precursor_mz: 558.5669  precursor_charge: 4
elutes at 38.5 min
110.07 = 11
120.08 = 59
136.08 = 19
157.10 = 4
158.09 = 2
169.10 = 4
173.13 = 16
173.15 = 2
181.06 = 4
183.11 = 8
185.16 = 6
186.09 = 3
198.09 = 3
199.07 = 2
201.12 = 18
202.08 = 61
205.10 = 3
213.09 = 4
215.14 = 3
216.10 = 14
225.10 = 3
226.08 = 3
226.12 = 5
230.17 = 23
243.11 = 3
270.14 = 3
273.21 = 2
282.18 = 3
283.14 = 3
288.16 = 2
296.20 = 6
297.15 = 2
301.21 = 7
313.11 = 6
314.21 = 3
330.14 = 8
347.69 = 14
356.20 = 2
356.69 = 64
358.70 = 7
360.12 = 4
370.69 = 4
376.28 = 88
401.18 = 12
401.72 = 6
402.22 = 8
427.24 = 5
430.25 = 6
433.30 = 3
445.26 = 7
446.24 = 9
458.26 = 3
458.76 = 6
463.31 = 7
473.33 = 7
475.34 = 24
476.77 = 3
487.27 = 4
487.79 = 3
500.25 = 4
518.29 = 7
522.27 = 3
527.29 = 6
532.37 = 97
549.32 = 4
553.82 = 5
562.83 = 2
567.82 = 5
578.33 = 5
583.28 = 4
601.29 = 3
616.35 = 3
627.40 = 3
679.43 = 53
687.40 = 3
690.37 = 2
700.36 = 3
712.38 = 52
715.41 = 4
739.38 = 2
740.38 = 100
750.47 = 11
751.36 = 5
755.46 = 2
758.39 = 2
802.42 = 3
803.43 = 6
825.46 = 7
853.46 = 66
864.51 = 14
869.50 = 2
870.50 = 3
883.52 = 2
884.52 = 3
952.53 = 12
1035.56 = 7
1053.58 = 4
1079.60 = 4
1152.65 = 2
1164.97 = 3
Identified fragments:
376.28,y1 +K(+229.16)
475.34,y2 +V
532.37,y3 +G
679.43,y4 +F
750.47,y5 +A
864.51,y6 +N
1079.60,y8 +SQ
301.21,b1 +(+229.16)-A
430.25,b2 +E
487.27,b3 +G
740.38,b6 +N(-17.03)GV
853.46,b7 +I
952.53,b8 +V
1053.58,b9 +T
1152.65,b10 +V
1035.56,b9-H2O
273.21,a1
712.38,a6
825.46,a7
157.10,internal GV
158.09,internal NA-CO
173.13,internal VT-CO
183.11,internal VT-H2O
186.09,internal NA
198.09,internal SQ-H2O
201.12,internal VT
205.10,internal FG
216.10,internal SQ
243.11,internal QN
270.14,internal TVS-H2O
288.16,internal TVS
296.20,internal IVT-H2O
314.21,internal IVT
330.14,internal SQN
401.18,internal SQNA
120.08,imm(F)
230.17,tag ion
Match: (+229.16)-AEGN(-17.03)GVIVTVSQNAFGVK(+229.16)
Reliability: moderate

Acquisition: The sample is from Chryseobacterium sp. P567. The sample: strain: WX1; material: cells; time: 24 h; medium: doxycycline degradation medium. Digestion: trypsin. How were the spectra acquired? On Orbitrap Exploris 480, using HCD.